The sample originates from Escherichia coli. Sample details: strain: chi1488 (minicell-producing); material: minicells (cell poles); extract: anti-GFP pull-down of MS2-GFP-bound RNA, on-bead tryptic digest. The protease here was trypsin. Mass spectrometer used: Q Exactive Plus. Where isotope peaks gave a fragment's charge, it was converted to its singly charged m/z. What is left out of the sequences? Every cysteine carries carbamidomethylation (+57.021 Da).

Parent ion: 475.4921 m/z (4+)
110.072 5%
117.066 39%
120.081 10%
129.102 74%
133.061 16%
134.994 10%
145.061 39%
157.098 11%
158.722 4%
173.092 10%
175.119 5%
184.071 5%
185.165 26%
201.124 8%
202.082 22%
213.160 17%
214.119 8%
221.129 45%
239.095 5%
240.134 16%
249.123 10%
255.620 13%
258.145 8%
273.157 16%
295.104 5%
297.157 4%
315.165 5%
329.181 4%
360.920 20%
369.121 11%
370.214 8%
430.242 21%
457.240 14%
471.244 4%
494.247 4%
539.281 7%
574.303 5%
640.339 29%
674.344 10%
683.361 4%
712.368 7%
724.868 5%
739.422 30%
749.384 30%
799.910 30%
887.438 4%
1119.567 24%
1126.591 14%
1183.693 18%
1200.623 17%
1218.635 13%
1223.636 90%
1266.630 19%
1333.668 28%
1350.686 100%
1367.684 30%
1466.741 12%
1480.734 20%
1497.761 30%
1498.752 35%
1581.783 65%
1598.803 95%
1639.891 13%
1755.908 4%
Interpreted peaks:
110.072	imm H
117.066	a2
120.081	imm F
129.102	internal GV-CO
133.061	y1
145.061	b2
157.098	internal GV
184.071	b3-H2O
201.124	internal VT
202.082	b3
214.119	y2-H2O
221.129	internal TF-CO
240.134	internal GVT-H2O
249.123	internal TF
258.145	internal GVT
315.165	internal GGVT
471.244	p-NH3^4+
640.339	y11^2+
712.368	y6
749.384	y13^2+
799.910	y14^2+
1333.668	y12-NH3
1350.686	y12
1480.734	y13-NH3
1497.761	y13
1581.783	y14-NH3
1598.803	y14
First choice: SGGVTFAARPQDHSQKVN, 0.90
Monoisotopic mass: 1897.9395 Da; Intensity explained: 58%; Source protein: Large ribosomal subunit protein uL4 (rplD, P60725); Location: 80-97; Protein's organism: Escherichia coli